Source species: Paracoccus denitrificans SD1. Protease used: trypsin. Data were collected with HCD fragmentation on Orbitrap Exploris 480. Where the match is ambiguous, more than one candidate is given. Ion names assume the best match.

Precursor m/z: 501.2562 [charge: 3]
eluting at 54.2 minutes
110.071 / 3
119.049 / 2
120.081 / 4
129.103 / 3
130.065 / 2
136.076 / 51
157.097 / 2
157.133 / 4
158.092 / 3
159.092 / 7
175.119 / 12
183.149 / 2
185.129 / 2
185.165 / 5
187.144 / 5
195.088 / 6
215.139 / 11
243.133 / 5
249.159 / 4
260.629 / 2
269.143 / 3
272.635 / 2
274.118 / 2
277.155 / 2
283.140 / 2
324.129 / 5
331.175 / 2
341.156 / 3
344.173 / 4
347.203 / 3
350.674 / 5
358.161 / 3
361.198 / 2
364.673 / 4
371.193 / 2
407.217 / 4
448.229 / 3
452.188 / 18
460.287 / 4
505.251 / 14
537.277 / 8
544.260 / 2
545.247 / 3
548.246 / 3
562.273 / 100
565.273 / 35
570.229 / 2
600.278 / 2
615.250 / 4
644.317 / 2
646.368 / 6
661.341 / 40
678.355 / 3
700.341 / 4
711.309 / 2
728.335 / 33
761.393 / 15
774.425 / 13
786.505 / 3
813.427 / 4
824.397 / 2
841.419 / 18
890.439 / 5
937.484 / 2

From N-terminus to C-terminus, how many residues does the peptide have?
Length: 13 residues.

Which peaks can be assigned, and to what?
110.071 → immonium H
129.103 → internal-VG-CO
136.076 → immonium Y
157.097 → internal-VG
158.092 → y1-NH3+
159.092 → immonium W
175.119 → y1+
195.088 → b2+
249.159 → internal-IY-CO
272.635 → y5-H2O++
274.118 → internal-SW
277.155 → internal-IY
283.140 → b5++
324.129 → b3+
331.175 → y6++
344.173 → y2-NH3+
361.198 → y2+
364.673 → b6++
371.193 → internal-EQI
448.229 → y3+
452.188 → b4+
505.251 → y4+
537.277 → a5+
544.260 → y5-H2O+
545.247 → y5-NH3+
548.246 → b5-NH3+
562.273 → y5+
565.273 → b5+
644.317 → y6-NH3+
661.341 → y6+
700.341 → a6+
711.309 → b6-NH3+
728.335 → b6+
774.425 → y7+
813.427 → a7+
824.397 → b7-NH3+
841.419 → b7+
937.484 → y8+

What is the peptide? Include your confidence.
GHEQIYLVGGSWR, confident, 99%

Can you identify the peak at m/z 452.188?
Peak at m/z 452.188, assigned b4+: the first 4 residues (GHEQ), charge 1+.

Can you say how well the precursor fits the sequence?
m/z calculated: 501.2564. Resulting error: -0.4 ppm.

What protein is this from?
Ppx/GppA phosphatase (Pden_1303, A1B1L4), residues 217 to 229.